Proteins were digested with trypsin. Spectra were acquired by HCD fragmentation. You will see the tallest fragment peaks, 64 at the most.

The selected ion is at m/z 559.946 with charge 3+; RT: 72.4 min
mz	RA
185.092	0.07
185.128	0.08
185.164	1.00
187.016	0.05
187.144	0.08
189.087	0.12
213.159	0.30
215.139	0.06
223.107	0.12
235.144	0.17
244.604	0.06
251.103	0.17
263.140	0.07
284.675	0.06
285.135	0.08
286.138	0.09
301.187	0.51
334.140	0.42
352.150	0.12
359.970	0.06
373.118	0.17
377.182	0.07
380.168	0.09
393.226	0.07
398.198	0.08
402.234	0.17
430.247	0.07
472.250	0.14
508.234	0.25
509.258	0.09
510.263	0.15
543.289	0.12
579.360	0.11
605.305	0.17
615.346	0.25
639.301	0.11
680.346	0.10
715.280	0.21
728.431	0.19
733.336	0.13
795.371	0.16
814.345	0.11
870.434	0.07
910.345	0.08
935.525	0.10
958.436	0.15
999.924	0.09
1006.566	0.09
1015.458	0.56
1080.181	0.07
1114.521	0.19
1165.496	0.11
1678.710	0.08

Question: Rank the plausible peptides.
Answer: {"VITSYVGYDHAGNPGK": "very strong"}

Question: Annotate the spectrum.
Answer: 185.164 -> a2, 187.144 -> IT-CO internal, 189.087 -> TS internal, 213.159 -> b2, 215.139 -> IT internal, 223.107 -> SY-CO internal, 235.144 -> YV-CO internal, 251.103 -> SY internal, 263.140 -> YV internal, 301.187 -> y3, 334.140 -> TSY-H2O internal, 352.150 -> TSY internal, 380.168 -> HAGN internal, 472.250 -> y5, 508.234 -> y10^2, 543.289 -> y6, 639.301 -> y12^2, 680.346 -> y7, 733.336 -> y14^2, 795.371 -> y8, 958.436 -> y9, 1015.458 -> y10, 1114.521 -> y11

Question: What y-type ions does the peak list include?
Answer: y3, y5, y6, y7, y8, y9, y10, y11, y12 and y14.

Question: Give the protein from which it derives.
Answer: site-specific DNA-methyltransferase (adenine-specific) (CT1160, Q8KD94), residues 399 to 414.

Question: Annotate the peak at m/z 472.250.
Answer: The identity of the m/z 472.250 peak is y5: the last 5 residues (GNPGK), charge 1+.